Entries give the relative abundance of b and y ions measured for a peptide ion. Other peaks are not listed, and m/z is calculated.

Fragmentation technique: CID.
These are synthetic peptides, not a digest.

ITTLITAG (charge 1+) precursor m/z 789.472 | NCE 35
	714.44(100) b7
	643.40(20) b6
	575.34(3) y6
	542.35(43) b5
	429.27(20) b4
	361.21(1) y4
	316.19(3) b3

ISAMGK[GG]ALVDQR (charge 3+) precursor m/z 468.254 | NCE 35
	886.48(5) b8
	773.40(13) b7
	702.36(10) b6
	701.39(10) y6
	645.34(66) y11++
	630.36(19) y5
	614.82(5) b11++
	601.82(100) y10++
	566.30(21) y9++
	550.79(22) b10++
	517.27(70) y4
	500.78(28) y8++
	493.28(12) b9++
	460.22(2) b5
	443.74(19) b8++
	418.20(48) y3
	403.20(11) b4
	387.20(7) b7++
	351.68(5) b6++
	315.68(6) y5++
	303.18(40) y2
	272.16(8) b3
	259.14(7) y4++
	209.61(2) y3++
	201.12(17) b2
	175.12(2) y1

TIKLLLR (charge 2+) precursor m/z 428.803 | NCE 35
	682.49(3) b6
	642.47(100) y5
	569.40(4) b5
	514.37(57) y4
	456.32(11) b4
	401.29(25) y3
	378.28(5) y6++
	343.23(3) b3
	321.74(73) y5++
	288.20(6) y2
	215.14(15) b2
	175.12(5) y1